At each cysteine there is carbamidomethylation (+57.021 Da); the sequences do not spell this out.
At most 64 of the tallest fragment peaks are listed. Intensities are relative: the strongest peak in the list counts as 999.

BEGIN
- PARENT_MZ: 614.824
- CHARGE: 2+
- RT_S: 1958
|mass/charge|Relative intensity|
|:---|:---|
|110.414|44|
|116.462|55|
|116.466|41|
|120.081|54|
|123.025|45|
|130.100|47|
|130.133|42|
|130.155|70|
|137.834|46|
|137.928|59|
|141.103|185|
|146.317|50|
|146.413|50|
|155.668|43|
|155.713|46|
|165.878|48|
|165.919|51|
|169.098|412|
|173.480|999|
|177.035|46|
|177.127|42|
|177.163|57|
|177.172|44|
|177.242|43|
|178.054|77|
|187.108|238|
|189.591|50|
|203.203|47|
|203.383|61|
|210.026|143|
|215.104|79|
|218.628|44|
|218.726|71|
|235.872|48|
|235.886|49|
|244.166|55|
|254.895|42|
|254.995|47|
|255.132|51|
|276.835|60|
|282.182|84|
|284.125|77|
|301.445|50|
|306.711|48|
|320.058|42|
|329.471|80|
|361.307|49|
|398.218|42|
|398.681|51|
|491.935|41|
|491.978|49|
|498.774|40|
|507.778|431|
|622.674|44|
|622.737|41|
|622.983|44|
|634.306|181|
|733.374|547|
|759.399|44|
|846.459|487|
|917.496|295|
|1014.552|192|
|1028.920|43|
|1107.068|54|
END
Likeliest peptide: VDPAIVEEAGTK [fairly high]
Modified residues: none; Calculated monoisotopic mass: 1227.6347 Da; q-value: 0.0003; From protein: Siroheme decarboxylase beta subunit (ahbB, Q725I2); Residues: 80-91; Protein's organism: Nitratidesulfovibrio vulgaris; Order not shown by the fragments: V1-D2, E7-K12
Ions assigned:
ion	m/z
y6	634.306
y7	733.374
y8	846.459
y9	917.496
y10	1014.552
y10 2+	507.778
b2	215.104
y10-H2O 2+	498.774
a2	187.108
internal-PAI	282.182
internal-DPA	284.125

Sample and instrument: Taxon: Nitratidesulfovibrio vulgaris str. Hildenborough. Cell pellets freeze-thaw lysed, deoxycholate, DTT/IAA, in-solution trypsin digestion, BSA spike, C18 ziptip desalting; nanoLC C18 120-min gradient, Orbitrap Fusion positive mode, CID MS2 in ion trap, label-free. Conditions of this sample: strain: Hildenborough DSM 644; material: whole cell pellet; treatment: no sulfamethoxazole; dose: 0 µM; medium: hydrogen, acetate, sulfate; time: day 31, late stationary phase; extract: tryptic digest of crude extract. Cleavage enzyme: trypsin. Acquisition: HCD on Orbitrap Fusion.